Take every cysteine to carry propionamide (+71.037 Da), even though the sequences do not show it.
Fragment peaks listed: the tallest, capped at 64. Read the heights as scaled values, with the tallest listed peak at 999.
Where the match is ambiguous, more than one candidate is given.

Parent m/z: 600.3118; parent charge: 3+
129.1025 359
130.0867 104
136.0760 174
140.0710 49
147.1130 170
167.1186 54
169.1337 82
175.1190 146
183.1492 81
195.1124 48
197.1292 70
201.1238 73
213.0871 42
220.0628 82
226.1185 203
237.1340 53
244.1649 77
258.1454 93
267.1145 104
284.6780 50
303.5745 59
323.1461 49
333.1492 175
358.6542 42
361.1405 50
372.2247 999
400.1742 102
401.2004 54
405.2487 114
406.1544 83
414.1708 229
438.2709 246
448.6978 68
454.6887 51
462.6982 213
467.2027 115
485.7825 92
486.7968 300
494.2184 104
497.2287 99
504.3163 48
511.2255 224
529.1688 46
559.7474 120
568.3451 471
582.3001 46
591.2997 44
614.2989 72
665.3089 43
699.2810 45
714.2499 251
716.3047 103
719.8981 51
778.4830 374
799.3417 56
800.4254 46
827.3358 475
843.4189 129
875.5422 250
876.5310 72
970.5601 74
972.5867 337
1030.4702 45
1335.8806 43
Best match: GICGSH(ox)GQPPPLPVPQK (0.60); else anything else (0.40)
Peak annotations:
  372.2247 y3
  827.3358 b8
  568.3451 y5
  778.4830 y7
  129.1025 y1-H2O
  972.5867 y9
  486.7968 y9²⁺
  875.5422 y8
  438.2709 y8²⁺
  414.1708 b8²⁺
  511.2255 b10²⁺
  462.6982 b9²⁺
  226.1185 QP internal
  147.1130 y1
  559.7474 b11²⁺
  405.2487 PPPL internal
  130.0867 y1-NH3
  258.1454 y2-NH3
  169.1337 PV-CO internal
  197.1292 PV internal
  167.1186 PP-CO internal
  284.6780 y5²⁺
  504.3163 PPLPV internal
  195.1124 PP internal
  699.2810 b7

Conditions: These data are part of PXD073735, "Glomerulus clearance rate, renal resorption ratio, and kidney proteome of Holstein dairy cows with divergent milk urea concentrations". Biological source: Bos taurus. Sample details: strain: German Holstein; material: kidney cortex and medulla; medium: total mixed ration, 15% crude protein. enzyme=trypsin. Instrument used: Q Exactive HF.